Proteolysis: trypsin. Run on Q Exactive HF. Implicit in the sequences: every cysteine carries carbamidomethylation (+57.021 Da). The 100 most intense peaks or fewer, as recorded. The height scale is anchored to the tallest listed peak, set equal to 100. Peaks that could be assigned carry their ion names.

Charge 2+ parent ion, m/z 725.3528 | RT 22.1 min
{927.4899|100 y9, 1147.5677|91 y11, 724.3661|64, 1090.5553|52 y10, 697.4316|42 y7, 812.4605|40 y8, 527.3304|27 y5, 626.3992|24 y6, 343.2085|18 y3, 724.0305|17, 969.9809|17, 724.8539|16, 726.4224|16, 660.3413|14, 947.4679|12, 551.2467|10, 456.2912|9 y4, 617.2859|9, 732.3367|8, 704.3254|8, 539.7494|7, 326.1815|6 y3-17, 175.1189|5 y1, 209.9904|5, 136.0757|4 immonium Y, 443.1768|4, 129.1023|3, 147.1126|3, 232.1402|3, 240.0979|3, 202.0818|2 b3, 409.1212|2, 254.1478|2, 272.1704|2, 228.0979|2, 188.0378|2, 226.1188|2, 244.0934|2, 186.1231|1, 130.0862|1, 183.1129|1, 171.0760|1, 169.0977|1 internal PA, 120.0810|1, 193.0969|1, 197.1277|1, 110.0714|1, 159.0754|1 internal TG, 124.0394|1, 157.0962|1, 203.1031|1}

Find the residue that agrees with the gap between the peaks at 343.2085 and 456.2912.
A difference of 113.0827 is observed; it matches leucine or isoleucine (L/I), residue mass 113.0841.

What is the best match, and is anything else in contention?
GGSTGYDN(deam)AVALPAR [99%]

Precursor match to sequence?
Theoretical m/z = 725.3521, thus error = +1.0 ppm.

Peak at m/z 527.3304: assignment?
m/z 527.3304: y5, the last 5 residues (ALPAR), charge 1+.